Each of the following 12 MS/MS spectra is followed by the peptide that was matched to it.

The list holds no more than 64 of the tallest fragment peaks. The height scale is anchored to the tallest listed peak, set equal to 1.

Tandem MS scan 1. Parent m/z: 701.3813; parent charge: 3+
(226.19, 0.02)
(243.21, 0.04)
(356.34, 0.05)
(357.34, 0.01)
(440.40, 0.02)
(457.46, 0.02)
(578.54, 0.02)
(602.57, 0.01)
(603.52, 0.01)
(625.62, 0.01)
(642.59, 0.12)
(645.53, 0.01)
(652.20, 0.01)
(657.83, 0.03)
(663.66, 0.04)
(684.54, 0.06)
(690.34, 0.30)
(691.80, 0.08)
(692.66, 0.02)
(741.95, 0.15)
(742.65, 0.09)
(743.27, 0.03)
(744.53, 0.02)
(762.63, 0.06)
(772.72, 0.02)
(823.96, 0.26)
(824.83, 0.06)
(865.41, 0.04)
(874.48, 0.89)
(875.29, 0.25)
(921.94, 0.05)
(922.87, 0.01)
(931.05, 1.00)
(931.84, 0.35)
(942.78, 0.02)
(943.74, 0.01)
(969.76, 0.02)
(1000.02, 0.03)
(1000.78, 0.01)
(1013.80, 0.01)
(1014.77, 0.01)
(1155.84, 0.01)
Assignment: NQITYTPSLAAGLFLDHLK
ID confidence: high, 90%
Close rivals: none
Elemental formula: C97H152N24O28 | Error: +0.6 ppm | Order not shown by the fragments: S8-A10, G12-K19
Peaks accounted for: 942.78 (y8+), 1013.80 (y9+), 642.59 (y12++), 691.80 (y13++), 741.95 (y14++), 663.66 (y18+++), 243.21 (b2+), 356.34 (b3+), 457.46 (b4+), 969.76 (b18-H2O++), 357.34 (b3+ 13C), 943.74 (y8+ 13C)

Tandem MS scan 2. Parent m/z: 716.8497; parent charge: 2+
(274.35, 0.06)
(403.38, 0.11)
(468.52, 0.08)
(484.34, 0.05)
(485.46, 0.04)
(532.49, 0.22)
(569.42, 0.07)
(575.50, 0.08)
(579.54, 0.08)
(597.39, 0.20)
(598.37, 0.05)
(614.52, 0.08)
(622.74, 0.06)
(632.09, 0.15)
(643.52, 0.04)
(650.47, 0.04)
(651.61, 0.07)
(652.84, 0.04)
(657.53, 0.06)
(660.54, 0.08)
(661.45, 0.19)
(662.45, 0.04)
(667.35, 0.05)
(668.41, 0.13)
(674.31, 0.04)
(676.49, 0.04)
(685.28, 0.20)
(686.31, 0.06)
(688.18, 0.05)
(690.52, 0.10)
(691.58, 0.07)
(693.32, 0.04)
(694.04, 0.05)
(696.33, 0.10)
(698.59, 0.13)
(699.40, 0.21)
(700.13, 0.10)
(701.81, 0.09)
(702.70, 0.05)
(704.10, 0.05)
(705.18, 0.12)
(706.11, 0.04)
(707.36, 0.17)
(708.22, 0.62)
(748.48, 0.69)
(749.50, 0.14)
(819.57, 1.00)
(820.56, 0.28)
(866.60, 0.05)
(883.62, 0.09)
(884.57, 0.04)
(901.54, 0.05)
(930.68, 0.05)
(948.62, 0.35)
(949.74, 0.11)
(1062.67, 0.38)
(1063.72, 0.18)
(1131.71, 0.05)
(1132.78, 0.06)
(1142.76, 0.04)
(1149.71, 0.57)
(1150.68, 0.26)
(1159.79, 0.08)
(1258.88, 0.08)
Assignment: LGISNEASEEEVR
ID confidence: very high, 99%
Close rivals: none
Elemental formula: C58H97N17O25 | Error: +0.5 ppm | Order not shown by the fragments: none
Peaks accounted for: 274.35 (y2+), 403.38 (y3+), 532.49 (y4+), 661.45 (y5+), 748.48 (y6+), 819.57 (y7+), 948.62 (y8+), 1062.67 (y9+), 1149.71 (y10+), 575.50 (y10++), 632.09 (y11++), 660.54 (y12++), 485.46 (b5+), 614.52 (b6+), 901.54 (b9+), 1159.79 (b11+), 1258.88 (b12+), 643.52 (y5-H2O+), 930.68 (y8-H2O+), 468.52 (b5-NH3+), 597.39 (b6-NH3+), 668.41 (b7-NH3+), 883.62 (b9-H2O+), 1142.76 (b11-NH3+), 657.53 (a7+), 708.22 (precursor-H2O++), 598.37 (b6-NH3+ 13C), 662.45 (y5+ 13C), 749.50 (y6+ 13C), 820.56 (y7+ 13C), 949.74 (y8+ 13C), 1063.72 (y9+ 13C), 1150.68 (y10+ 13C)

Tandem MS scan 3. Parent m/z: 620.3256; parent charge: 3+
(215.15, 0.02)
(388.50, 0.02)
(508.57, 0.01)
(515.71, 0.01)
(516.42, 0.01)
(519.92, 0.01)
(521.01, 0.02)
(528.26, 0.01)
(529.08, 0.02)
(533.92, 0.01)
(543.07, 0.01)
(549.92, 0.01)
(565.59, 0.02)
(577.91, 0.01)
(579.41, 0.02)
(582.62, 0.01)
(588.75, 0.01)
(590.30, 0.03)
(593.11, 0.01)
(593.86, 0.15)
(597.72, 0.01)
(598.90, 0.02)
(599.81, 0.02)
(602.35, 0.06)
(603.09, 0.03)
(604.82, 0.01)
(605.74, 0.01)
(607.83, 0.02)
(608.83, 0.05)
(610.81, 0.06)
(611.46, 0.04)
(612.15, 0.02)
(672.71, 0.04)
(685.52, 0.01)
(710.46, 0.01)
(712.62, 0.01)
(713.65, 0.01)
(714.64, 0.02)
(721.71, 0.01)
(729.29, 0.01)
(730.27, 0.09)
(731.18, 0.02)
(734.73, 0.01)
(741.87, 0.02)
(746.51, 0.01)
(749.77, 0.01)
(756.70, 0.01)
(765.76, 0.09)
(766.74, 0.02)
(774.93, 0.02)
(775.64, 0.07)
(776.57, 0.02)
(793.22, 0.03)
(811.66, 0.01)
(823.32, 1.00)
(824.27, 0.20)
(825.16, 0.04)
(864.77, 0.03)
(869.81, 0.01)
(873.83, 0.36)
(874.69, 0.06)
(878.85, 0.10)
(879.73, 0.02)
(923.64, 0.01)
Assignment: ITDADITVAALPMDEKR
ID confidence: high, 90%
Close rivals: none
Elemental formula: C79H135N21O28S | Error: +2.3 ppm | Order not shown by the fragments: A4-D5, I6-T7, V8-R17
Peaks accounted for: 672.71 (y12++), 765.76 (y14++), 823.32 (y15++), 873.83 (y16++), 730.27 (b7+), 731.18 (b7+ 13C)

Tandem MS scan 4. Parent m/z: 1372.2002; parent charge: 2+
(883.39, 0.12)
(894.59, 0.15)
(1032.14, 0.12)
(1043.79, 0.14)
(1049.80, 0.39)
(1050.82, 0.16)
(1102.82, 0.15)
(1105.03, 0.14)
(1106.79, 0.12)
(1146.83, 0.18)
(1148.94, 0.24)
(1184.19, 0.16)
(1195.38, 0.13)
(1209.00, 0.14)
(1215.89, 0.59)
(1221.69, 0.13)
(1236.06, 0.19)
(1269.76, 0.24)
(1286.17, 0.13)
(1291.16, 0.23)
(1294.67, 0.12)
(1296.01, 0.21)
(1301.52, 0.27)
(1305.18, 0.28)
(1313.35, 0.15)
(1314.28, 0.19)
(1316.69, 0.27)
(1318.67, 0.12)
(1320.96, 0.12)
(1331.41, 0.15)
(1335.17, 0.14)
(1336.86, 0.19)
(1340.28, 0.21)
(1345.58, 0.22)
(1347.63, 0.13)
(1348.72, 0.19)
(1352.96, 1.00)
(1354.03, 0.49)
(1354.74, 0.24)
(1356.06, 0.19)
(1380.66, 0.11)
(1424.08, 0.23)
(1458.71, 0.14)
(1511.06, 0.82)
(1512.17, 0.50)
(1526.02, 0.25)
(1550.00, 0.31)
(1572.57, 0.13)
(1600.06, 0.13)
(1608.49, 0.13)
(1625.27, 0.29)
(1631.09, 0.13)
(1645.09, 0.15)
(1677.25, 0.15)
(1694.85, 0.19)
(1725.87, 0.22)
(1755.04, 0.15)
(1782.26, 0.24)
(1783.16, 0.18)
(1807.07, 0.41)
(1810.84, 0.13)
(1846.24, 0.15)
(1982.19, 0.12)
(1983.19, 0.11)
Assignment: ASELVYVAEGTISAGFVDTNNVLFAR
ID confidence: high, 90%
Close rivals: none
Elemental formula: C123H191N31O40 | Error: -0.2 ppm | Order not shown by the fragments: A1-V7, A8-E9, G10-I12, D18-R26
Peaks accounted for: 1049.80 (y9+), 1148.94 (y10+), 1296.01 (y11+), 1352.96 (y12+), 1424.08 (y13+), 1511.06 (y14+), 1782.26 (y17+), 1982.19 (y19+), 1320.96 (b13+), 1102.82 (b11-H2O+), 1215.89 (b12-H2O+), 1050.82 (y9+ 13C), 1354.03 (y12+ 13C), 1512.17 (y14+ 13C), 1783.16 (y17+ 13C), 1983.19 (y19+ 13C)

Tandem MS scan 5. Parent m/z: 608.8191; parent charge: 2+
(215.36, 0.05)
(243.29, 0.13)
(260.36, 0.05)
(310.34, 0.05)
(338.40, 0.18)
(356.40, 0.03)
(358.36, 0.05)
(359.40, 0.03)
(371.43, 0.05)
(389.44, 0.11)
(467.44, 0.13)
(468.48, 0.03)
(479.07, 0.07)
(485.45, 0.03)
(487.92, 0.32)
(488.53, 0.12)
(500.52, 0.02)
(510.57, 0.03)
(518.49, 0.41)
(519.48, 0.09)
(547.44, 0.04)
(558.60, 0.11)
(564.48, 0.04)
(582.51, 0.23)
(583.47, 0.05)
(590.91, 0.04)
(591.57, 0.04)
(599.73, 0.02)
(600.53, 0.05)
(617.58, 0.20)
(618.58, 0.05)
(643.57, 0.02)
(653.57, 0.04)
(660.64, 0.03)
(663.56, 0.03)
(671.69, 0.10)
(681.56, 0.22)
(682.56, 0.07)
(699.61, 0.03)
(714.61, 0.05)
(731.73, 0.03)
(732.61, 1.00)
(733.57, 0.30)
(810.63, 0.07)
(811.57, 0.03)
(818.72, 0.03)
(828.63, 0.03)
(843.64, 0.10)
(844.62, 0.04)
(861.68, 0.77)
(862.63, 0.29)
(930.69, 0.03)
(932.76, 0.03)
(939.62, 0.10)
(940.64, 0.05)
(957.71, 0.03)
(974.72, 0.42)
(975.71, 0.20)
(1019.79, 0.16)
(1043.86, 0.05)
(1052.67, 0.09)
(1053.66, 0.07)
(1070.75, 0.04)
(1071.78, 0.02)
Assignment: ELLEDVEELK
ID confidence: very high, 99%
Close rivals: none
Elemental formula: C53H89N11O21 | Error: +0.2 ppm | Order not shown by the fragments: E1-L2, L9-K10
Peaks accounted for: 260.36 (y2+), 389.44 (y3+), 518.49 (y4+), 617.58 (y5+), 732.61 (y6+), 861.68 (y7+), 974.72 (y8+), 487.92 (y8++), 243.29 (b2+), 356.40 (b3+), 485.45 (b4+), 699.61 (b6+), 828.63 (b7+), 371.43 (y3-H2O+), 500.52 (y4-H2O+), 714.61 (y6-H2O+), 843.64 (y7-H2O+), 338.40 (b3-H2O+), 467.44 (b4-H2O+), 582.51 (b5-H2O+), 681.56 (b6-H2O+), 810.63 (b7-H2O+), 939.62 (b8-H2O+), 1052.67 (b9-H2O+), 215.36 (a2+), 468.48 (b4-H2O+ 13C), 519.48 (y4+ 13C), 583.47 (b5-H2O+ 13C), 618.58 (y5+ 13C), 682.56 (b6-H2O+ 13C), 733.57 (y6+ 13C), 811.57 (b7-H2O+ 13C), 862.63 (y7+ 13C), 940.64 (b8-H2O+ 13C), 975.71 (y8+ 13C), 1053.66 (b9-H2O+ 13C)

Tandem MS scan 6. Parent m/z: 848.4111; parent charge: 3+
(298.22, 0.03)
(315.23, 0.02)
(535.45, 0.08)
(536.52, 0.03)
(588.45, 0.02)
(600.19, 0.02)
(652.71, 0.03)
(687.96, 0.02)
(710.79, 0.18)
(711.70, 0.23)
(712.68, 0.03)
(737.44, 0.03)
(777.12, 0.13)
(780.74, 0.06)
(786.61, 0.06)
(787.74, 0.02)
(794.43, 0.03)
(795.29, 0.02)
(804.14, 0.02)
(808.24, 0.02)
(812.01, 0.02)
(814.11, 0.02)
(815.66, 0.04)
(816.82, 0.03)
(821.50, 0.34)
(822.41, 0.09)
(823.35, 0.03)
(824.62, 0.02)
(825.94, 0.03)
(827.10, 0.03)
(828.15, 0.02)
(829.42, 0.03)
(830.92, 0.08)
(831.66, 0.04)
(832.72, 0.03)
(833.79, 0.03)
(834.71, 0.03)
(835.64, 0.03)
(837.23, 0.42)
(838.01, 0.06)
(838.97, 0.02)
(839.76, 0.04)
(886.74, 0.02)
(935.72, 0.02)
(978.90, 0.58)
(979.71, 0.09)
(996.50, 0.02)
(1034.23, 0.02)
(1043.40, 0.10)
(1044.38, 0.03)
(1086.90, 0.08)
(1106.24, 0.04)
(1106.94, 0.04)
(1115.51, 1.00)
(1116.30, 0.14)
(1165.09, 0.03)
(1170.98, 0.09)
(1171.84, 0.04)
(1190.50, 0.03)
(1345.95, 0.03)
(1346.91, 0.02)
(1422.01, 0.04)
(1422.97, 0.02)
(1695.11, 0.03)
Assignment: WQGSEPSQAVVASGSHTDAIPYAGK
ID confidence: very high, 99%
Close rivals: none
Elemental formula: C111H167N31O38 | Error: +1.0 ppm | Order not shown by the fragments: W1-Q2, G3-S4, P6-S7, Q8-V10, A12-I20, P21-A23, G24-K25
Peaks accounted for: 535.45 (y5+), 687.96 (y14++), 737.44 (y15++), 886.74 (y18++), 978.90 (y20++), 1043.40 (y21++), 1115.51 (y23++), 315.23 (b2+), 1170.98 (b23++), 298.22 (b2-NH3+), 536.52 (y5+ 13C)

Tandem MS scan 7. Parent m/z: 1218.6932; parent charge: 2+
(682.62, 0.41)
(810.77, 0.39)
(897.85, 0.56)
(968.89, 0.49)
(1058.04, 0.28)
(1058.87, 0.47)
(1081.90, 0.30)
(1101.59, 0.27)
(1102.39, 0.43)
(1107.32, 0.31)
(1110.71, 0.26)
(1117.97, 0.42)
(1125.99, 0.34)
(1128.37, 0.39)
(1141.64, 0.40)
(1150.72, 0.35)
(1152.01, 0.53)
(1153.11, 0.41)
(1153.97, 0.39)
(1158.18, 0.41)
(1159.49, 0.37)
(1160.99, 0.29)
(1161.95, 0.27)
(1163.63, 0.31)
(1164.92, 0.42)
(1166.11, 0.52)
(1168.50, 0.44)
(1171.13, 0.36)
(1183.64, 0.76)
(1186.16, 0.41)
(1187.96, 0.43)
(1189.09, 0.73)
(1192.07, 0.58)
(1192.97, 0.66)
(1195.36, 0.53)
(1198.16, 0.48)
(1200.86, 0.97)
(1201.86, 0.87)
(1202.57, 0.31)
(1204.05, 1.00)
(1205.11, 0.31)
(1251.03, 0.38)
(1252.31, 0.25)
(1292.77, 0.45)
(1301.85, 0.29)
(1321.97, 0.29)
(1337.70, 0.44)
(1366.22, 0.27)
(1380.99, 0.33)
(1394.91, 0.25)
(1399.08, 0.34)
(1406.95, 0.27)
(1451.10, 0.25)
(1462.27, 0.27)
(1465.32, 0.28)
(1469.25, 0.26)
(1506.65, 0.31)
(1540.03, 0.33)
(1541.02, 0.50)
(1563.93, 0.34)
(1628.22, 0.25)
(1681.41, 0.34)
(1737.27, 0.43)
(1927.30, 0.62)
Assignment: LLQDVLQDLSETLASQPIVVVR
ID confidence: high, 90%
Close rivals: none
Elemental formula: C108H186N28O35 | Error: +3.4 ppm | Order not shown by the fragments: L1-L9, S10-T12, L13-R22
Peaks accounted for: 1081.90 (y10+), 1399.08 (y13+), 682.62 (y6+ or b6+)

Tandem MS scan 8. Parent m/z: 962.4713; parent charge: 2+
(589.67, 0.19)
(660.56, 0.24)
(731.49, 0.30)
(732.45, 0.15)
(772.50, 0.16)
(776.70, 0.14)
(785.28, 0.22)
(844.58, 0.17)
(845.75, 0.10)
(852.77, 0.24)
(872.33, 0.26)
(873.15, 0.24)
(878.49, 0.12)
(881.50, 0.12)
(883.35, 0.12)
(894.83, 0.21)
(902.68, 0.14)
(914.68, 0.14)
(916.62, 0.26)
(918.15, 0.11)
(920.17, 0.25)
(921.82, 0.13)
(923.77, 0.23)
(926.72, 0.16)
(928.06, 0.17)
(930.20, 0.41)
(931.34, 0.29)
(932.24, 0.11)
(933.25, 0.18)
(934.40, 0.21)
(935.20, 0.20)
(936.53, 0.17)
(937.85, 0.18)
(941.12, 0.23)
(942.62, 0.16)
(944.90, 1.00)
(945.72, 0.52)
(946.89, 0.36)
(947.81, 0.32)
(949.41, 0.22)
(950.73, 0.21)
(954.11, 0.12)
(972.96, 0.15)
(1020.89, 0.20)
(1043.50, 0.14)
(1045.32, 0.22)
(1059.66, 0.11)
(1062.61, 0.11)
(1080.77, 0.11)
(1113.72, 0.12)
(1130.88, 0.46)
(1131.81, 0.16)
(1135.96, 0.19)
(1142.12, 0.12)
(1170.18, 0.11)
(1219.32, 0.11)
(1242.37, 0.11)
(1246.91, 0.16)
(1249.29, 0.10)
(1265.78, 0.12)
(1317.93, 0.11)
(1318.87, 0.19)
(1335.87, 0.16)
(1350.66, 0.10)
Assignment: AETEYTVSQALAAQEANK
ID confidence: high, 90%
Close rivals: none
Elemental formula: C81H130N22O32 | Error: +3.1 ppm | Order not shown by the fragments: A1-V7, Q9-A10, Q14-K18
Peaks accounted for: 660.56 (y6+), 731.49 (y7+), 844.58 (y8+), 1130.88 (y11+), 881.50 (b8+), 1080.77 (b10+), 1335.87 (b13+), 1062.61 (b10-H2O+), 1318.87 (b13-NH3+), 732.45 (y7+ 13C), 845.75 (y8+ 13C), 1131.81 (y11+ 13C)

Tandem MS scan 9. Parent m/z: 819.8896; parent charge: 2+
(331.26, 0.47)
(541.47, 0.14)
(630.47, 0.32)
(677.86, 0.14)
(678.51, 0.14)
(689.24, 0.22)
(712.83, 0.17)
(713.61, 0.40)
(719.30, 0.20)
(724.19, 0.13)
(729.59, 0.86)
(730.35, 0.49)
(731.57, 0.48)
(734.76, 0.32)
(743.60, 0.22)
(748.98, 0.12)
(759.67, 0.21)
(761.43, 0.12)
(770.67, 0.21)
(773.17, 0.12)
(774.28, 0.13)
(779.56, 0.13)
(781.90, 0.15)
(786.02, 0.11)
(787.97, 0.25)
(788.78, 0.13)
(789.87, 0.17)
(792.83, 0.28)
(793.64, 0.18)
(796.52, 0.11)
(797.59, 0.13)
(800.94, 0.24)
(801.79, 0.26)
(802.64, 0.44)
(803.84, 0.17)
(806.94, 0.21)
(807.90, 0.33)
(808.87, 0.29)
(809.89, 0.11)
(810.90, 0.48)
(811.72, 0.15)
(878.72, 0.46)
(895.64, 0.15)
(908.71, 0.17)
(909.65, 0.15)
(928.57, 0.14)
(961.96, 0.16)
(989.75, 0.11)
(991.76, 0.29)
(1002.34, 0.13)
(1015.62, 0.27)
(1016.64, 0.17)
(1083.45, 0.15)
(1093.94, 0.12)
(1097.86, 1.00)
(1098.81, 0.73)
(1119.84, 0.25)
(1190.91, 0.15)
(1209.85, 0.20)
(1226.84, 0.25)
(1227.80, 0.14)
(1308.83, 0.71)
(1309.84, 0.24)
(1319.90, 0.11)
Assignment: M[Oxidation]ATEAQLFGDEVPSK
ID confidence: very high, 99%
Close rivals: none
Elemental formula: C70H111N17O26S | Error: +2.4 ppm | Order not shown by the fragments: M1-T3, G9-E11, P13-K15
Peaks accounted for: 331.26 (y3+), 731.57 (y7+), 878.72 (y8+), 991.76 (y9+), 1119.84 (y10+), 1190.91 (y11+), 1319.90 (y12+), 761.43 (b7+), 908.71 (b8+), 1209.85 (b11+), 1308.83 (b12+), 541.47 (y5-H2O+), 630.47 (b6-H2O+), 743.60 (b7-H2O+), 810.90 (precursor-H2O++), 1309.84 (b12+ 13C)

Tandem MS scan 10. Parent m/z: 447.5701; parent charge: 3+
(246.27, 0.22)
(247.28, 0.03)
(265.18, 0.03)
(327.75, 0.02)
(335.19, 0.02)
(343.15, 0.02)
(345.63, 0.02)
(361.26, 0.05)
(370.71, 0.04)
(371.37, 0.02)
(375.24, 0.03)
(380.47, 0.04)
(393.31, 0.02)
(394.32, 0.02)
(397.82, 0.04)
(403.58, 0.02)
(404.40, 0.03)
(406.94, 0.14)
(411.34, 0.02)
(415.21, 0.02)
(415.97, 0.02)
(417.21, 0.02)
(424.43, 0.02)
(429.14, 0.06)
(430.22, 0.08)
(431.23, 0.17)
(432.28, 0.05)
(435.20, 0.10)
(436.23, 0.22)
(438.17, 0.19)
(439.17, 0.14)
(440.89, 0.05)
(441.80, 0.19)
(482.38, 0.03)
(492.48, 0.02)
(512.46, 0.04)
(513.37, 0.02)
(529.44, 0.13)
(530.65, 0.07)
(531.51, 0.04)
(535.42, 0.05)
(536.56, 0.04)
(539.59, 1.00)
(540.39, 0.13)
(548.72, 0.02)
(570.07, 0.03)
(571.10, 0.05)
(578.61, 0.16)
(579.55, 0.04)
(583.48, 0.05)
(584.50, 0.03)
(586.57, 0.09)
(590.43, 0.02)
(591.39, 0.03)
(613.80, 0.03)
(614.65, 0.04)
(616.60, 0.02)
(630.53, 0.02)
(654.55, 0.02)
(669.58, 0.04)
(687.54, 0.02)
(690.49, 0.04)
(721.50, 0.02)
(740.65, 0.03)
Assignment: NHFIAAGTPADVK
ID confidence: very high, 99%
Close rivals: none
Elemental formula: C60H93N17O18 | Error: +0.0 ppm | Order not shown by the fragments: N1-A6, G7-T8, P9-A10, V12-K13
Peaks accounted for: 246.27 (y2+), 361.26 (y3+), 529.44 (y5+), 687.54 (y7+), 327.75 (b6++), 406.94 (b8++), 539.59 (b11-H2O++), 441.80 (precursor-H2O+++)

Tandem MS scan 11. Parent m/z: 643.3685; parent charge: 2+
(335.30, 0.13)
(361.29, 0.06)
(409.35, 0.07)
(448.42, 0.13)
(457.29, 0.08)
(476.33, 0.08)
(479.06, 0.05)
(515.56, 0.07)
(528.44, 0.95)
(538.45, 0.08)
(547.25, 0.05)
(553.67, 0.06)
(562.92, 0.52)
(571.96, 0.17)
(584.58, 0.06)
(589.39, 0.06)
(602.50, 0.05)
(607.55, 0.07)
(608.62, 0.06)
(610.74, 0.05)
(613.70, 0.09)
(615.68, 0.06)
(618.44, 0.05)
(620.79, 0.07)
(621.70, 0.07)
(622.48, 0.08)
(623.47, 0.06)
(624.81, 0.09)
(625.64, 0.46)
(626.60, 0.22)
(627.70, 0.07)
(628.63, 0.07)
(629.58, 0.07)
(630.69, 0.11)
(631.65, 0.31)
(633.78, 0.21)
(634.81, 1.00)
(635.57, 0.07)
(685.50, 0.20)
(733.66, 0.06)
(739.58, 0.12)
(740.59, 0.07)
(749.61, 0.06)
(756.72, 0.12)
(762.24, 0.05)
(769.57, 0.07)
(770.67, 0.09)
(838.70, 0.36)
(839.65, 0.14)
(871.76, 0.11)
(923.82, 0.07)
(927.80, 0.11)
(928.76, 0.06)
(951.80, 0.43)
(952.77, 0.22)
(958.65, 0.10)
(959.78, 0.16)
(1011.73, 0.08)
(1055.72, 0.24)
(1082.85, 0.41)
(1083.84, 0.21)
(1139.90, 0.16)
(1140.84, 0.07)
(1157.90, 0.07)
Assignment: GLRPESVVLMGK
ID confidence: very high, 99%
Close rivals: none
Elemental formula: C56H100N16O16S | Error: +0.0 ppm | Order not shown by the fragments: G1-R3, P4-E5, S6-V7
Peaks accounted for: 335.30 (y3+), 448.42 (y4+), 733.66 (y7+), 959.78 (y9+), 739.58 (b7+), 838.70 (b8+), 951.80 (b9+), 1082.85 (b10+), 1139.90 (b11+), 622.48 (b6-H2O+), 634.81 (precursor-H2O++), 740.59 (b7+ 13C), 839.65 (b8+ 13C), 952.77 (b9+ 13C), 1083.84 (b10+ 13C), 1140.84 (b11+ 13C)

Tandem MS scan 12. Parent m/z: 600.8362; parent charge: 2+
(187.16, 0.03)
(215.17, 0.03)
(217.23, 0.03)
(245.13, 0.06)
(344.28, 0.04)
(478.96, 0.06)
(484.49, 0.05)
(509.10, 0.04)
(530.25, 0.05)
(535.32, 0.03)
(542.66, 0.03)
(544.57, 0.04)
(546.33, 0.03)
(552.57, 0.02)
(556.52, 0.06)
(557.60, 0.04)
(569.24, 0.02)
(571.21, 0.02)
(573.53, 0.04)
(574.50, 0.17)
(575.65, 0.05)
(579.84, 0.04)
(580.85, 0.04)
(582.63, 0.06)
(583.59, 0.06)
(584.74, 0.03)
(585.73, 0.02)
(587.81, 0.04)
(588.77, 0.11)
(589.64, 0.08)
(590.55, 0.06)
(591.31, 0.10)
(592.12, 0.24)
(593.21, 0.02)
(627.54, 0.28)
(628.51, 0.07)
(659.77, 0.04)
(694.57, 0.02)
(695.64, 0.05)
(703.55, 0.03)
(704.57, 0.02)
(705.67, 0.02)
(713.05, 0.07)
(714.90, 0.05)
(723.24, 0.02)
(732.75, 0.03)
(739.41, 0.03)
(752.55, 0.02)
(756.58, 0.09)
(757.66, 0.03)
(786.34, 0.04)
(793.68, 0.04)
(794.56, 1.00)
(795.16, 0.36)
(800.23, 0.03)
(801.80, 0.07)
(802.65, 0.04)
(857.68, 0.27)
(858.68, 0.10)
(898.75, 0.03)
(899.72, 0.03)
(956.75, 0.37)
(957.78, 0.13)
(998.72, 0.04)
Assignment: IMVTEPELIR
ID confidence: very high, 99%
Close rivals: none
Elemental formula: C53H93N13O16S | Error: -0.5 ppm | Order not shown by the fragments: I1-M2, P6-R10
Peaks accounted for: 627.54 (y5+), 756.58 (y6+), 857.68 (y7+), 956.75 (y8+), 344.28 (b3+), 574.50 (b5+), 556.52 (b5-H2O+), 217.23 (a2+), 592.12 (precursor-H2O++), 575.65 (b5+ 13C), 628.51 (y5+ 13C), 757.66 (y6+ 13C), 858.68 (y7+ 13C), 957.78 (y8+ 13C)

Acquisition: organism=Selaginella moellendorffii. The digest was prepared with trypsin. MS instrument: Orbitrap Fusion Lumos. The fragment scans are low resolution (about ±0.5 m/z).